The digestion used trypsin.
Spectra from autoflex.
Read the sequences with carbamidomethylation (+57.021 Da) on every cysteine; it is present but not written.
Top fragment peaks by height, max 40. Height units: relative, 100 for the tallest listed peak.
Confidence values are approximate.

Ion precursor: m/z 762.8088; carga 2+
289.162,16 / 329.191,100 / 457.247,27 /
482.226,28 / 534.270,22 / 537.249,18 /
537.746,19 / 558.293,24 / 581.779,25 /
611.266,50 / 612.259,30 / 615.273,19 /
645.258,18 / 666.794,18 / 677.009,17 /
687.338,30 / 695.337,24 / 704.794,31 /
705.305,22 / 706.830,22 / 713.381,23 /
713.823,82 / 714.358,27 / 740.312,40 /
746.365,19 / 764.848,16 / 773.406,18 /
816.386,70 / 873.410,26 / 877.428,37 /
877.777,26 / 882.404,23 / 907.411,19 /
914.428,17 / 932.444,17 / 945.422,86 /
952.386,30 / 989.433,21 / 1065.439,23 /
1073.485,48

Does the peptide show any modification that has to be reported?
Yes, modified as follows: acetylation on the N-terminus and phosphorylation on S1.

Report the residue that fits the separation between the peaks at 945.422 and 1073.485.
The difference is 128.063, which corresponds to glutamine (Q), residue mass 128.059.

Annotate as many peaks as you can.
329.191  y3 +PGR
457.247  y4 +Q
558.293  y5 +T
687.338  y6 +E
816.386  y7 +E
945.422  y8 +E
1073.485  y9 +Q
537.249  y9++
482.226  b4-H3PO4
611.266  b5-H3PO4
740.312  b6-H3PO4
713.823  p-H3PO4++
537.746  y9++ iso1

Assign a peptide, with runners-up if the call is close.
* (+42.01)-S(+79.97)LEQEEETQPGR | very strong, 99%

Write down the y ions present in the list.
y3, y4, y5, y6, y7, y8 and y9.